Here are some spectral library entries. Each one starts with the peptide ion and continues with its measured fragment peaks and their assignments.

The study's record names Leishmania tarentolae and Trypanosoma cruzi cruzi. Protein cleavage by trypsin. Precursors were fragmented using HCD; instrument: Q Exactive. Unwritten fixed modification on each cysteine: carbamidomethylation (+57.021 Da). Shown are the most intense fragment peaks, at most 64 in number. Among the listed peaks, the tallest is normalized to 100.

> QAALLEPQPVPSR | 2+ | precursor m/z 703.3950
97.674  25
97.681  9
101.071  9 [a1]
110.072  45
112.991  6
113.999  11
119.166  3
120.081  9
125.802  4
129.103  6
134.993  4
136.076  14
143.015  4
170.622  4
175.119  11 [y1]
176.087  4
178.054  15
183.149  9
185.165  14
186.671  4
210.025  32
213.159  15
218.955  20
226.118  8
227.174  5
243.133  13
264.987  100
265.014  7
339.203  33
359.204  23 [y3]
367.197  43 [b4-NH3]
373.877  5
422.240  11 [int PQPV]
480.282  15 [b5-NH3]
506.986  13
526.144  4
555.323  16 [y5]
780.436  72 [y7]
793.018  5
909.477  18 [y8]
1022.556  11 [y9]
1147.681  4
1361.895  5
Conf.: 99%

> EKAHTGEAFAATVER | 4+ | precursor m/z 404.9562
115.087  3
116.070  3
116.078  2
120.081  100 [immonium F]
120.090  4
129.102  11
136.076  6
141.066  3 [int TG-H2O]
145.097  3 [int AT-CO]
155.118  3
157.108  4 [y1-H2O]
158.092  4 [y1-NH3]
159.076  3 [int TG]
173.093  2 [int AT]
173.128  11 [int TV-CO]
175.119  34 [y1]
178.053  5
183.112  3 [int TV-H2O]
184.135  2
187.072  3 [int GE]
191.118  4 [int AF-CO]
201.124  4 [int TV]
210.025  4
219.112  5 [int AF]
258.107  3 [int GEA]
261.001  4
269.123  4
279.011  7
287.135  5 [y2-NH3]
288.120  3 [int TGE]
289.082  2
303.216  3
304.162  23 [y2]
403.229  23 [y3]
403.274  3
448.233  2 [b4-H2O]
466.246  3 [b4]
486.268  2 [y4-H2O]
504.276  25 [y4]
514.258  4
557.305  11 [y5-H2O]
575.316  8 [y5]
595.436  2
628.342  9 [y6-H2O]
646.353  3 [y6]
735.343  3 [b7-H2O]
806.369  4
824.389  5 [b8]
877.421  2
969.486  2
971.457  2 [b9]
Conf.: 99%

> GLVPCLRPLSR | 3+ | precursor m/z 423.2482
92.017  4
97.675  7
103.022  2
110.071  3
112.087  7 [immonium R-NH3]
113.071  2
115.087  5
120.081  7
129.102  2
130.065  3
133.042  1 [immonium C(cam)]
136.076  15
137.071  3
143.118  90 [a2]
157.109  2 [y1-H2O]
158.092  2 [y1-NH3]
159.092  3
160.043  1
169.133  2
170.060  3
171.113  51 [b2]
171.128  2
175.119  26 [y1]
176.020  2
178.054  4
197.165  2
210.025  12
212.020  2
225.160  8
230.095  6 [int PC-CO]
245.125  2 [y2-NH3]
258.091  9 [int PC]
270.181  5 [b3]
273.119  2
290.146  4
333.523  7 [y8+++]
371.177  1 [int PCL]
371.240  5 [y6++]
403.230  12
405.089  2
425.985  5
451.256  11 [y7++]
454.277  3 [y4-H2O]
469.768  2
472.288  14 [y4]
490.778  2 [y8-H2O++]
491.269  11 [y8-NH3++]
499.284  2
499.782  100 [y8++]
499.859  1
510.244  1
516.314  6
527.274  4 [int PCLR]
549.316  22 [y9++]
587.256  5
611.359  3 [y5-NH3]
722.326  2
724.446  5 [y6-NH3]
750.315  4
796.449  2 [b7]
824.438  2
841.472  2
842.454  4
884.475  8 [y7-NH3]
Conf.: 99%

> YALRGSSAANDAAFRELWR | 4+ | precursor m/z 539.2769
157.134  9
158.092  7 [y1-NH3]
159.077  10 [int SA]
159.091  13 [immonium W]
175.119  56 [y1]
176.020  34
178.053  7
185.165  12
186.087  12 [int AN]
207.113  85 [a2]
210.025  100
230.077  13 [int ND]
235.108  30 [b2]
253.166  11
284.087  7
299.061  9
300.062  14
301.059  16
301.113  18 [int AND]
321.131  8
328.015  6
355.123  6
389.713  9
418.036  9
453.753  8 [y6++]
474.280  13 [y3]
489.269  12 [y7++]
506.106  9
524.788  69 [y8++]
544.319  6
554.306  8
572.313  9
582.300  30 [y9++]
603.323  15 [y4]
615.361  6
620.352  6 [a6]
625.341  9
631.311  6
634.992  7
639.324  50 [y10++]
640.666  23 [y17+++]
643.353  27
644.810  9
648.344  9 [b6]
658.672  9
664.346  35 [y18+++]
674.841  37 [y11++]
707.384  13 [a7]
710.358  8 [y12++]
714.391  10
717.366  21 [b7-H2O]
735.377  40 [b7]
736.391  13
742.401  12 [y5-NH3]
754.378  6
778.422  34 [a8]
806.416  67 [b8]
825.902  8 [y15++]
849.454  13 [a9]
872.425  9
877.452  24 [b9]
889.469  19 [y6-NH3]
943.452  20
960.503  15 [y17++]
Conf.: 99%

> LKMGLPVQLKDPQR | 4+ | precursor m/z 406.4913
115.021  3
117.102  4
129.103  51
133.014  3
134.994  4
143.118  4
160.043  5
169.134  28
175.119  20 [y1]
176.020  8
177.004  4
178.053  9
179.037  51
189.069  7
192.999  3
195.051  4
196.145  8
197.129  14
197.165  5
201.124  4
206.096  6
210.026  9
211.010  65
213.005  23
214.155  6
220.046  5
224.140  4
226.119  4
226.987  5
228.134  9
238.057  3
242.186  7 [b2]
252.036  5
258.172  6
293.222  20
302.153  5 [int MGL]
303.177  3 [y2]
306.698  6
325.188  14 [int PVQ]
345.158  6
383.204  5 [y3-NH3]
400.231  100 [y3]
402.254  11 [a4]
413.223  4 [b4-NH3]
430.251  8 [b4]
433.747  7 [y7-H2O++]
434.239  9 [y7-NH3++]
438.271  3 [int LPVQ]
442.213  4
442.752  3 [y7++]
458.243  10
467.262  5
468.245  10
515.258  18 [y4]
515.336  4 [a5]
527.301  6
540.813  6 [y9++]
543.332  9 [b5]
583.358  4
584.344  3
643.352  12 [y5]
681.396  4 [int PVQLKD]
756.437  12 [y6]
884.491  5 [y7]
Conf.: 99%

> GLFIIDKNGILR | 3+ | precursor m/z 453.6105
95.908  7
97.673  26
97.680  18
106.264  8
109.484  7
120.081  100 [immonium F]
129.102  30
130.065  29
136.076  34
143.118  60 [a2]
148.041  9
159.092  79
171.113  9 [b2]
175.118  17 [y1]
187.086  20
199.181  17
207.343  8
233.165  45
261.162  10
303.178  10
373.191  7
382.263  7
466.242  14
572.352  15 [y5]
692.418  23
700.450  11 [y6]
720.411  23
815.471  25 [y7]
928.569  13
Conf.: 99%